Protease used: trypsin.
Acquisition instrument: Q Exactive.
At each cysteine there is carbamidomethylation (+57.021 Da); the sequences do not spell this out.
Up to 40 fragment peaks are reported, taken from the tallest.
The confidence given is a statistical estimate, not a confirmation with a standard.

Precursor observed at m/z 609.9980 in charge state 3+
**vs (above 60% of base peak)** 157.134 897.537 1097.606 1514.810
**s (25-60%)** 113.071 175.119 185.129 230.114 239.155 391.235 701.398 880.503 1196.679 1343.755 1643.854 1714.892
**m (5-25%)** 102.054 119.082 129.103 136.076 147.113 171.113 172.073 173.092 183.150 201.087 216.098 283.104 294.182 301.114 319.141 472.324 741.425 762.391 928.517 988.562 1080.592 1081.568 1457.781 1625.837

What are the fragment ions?
175.12 is y1 +R, 897.54 is y7, 1097.61 is y9 +AE, 1196.68 is y10 +V, 1343.76 is y11 +F, 1457.78 is y12 +N, 1514.81 is y13 +G, 1643.85 is y14 +E, 1714.89 is y15 +A, 185.13 is b2 +LA, 880.50 is y7-NH3, 1080.59 is y9-NH3, 1625.84 is y14-H2O, 157.13 is a2, 171.11 is int VA, 172.07 is int GN, 173.09 is int AE-CO, 201.09 is int AE, 283.10 is int EGN-H2O, 301.11 is int EGN, 319.14 is int GNF, 102.05 is imm. E

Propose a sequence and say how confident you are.
LAEGNFVAEPLEINRR
Estimated confidence: 0.99

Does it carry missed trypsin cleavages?
Cleavage was missed after R15, for a total of 1.